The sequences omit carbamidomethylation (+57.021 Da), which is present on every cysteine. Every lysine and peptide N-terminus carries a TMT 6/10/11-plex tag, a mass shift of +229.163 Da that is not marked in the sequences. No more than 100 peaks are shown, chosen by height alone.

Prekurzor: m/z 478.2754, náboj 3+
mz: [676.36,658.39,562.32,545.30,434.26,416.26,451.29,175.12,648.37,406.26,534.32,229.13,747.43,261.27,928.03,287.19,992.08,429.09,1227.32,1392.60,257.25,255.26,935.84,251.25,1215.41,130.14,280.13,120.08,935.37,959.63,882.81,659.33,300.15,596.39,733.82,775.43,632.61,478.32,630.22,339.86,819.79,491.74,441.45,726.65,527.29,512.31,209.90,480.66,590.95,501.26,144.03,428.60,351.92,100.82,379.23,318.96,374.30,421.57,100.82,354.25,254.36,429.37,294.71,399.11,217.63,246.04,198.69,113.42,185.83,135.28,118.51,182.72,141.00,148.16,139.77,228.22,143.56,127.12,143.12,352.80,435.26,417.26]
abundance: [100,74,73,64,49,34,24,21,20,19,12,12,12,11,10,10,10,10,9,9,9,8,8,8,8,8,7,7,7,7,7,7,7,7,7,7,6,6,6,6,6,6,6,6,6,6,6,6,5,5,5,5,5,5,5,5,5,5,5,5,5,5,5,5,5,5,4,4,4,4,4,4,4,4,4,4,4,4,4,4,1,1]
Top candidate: GFQNVLEGLAR [secure]
Precursor mass error: +0.5 ppm
Explained intensity: 59%
Cleavages seen: 8 of 10
Species: Mytilus galloprovincialis
Neutral mass: 1431.804 Da
Stretches of unproven order: G8-A10
Matched peaks:
m/z 676.36: b4
m/z 658.39: y6
m/z 562.32: b3
m/z 545.30: y5
m/z 434.26: b2
m/z 416.26: y4
m/z 175.12: y1
m/z 648.37: a4
m/z 406.26: a2
m/z 534.32: a3
m/z 229.13: y2-NH3
m/z 747.43: a5
m/z 287.19: b1
m/z 130.14: tag reporter
m/z 120.08: F immonium
m/z 659.33: b4-NH3
m/z 300.15: internal LEG
m/z 775.43: b5
m/z 527.29: y5-H2O
m/z 127.12: tag reporter
m/z 435.26: b2 M+1
m/z 417.26: y4 M+1

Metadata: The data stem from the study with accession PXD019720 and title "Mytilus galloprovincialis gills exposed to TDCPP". Sample source (organism): Mytilus galloprovincialis. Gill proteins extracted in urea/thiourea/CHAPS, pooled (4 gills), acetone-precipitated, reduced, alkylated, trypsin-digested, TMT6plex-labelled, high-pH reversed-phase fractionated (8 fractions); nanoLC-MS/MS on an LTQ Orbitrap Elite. Proteins were proteolysed with trypsin. Instrument of acquisition: LTQ Orbitrap Elite.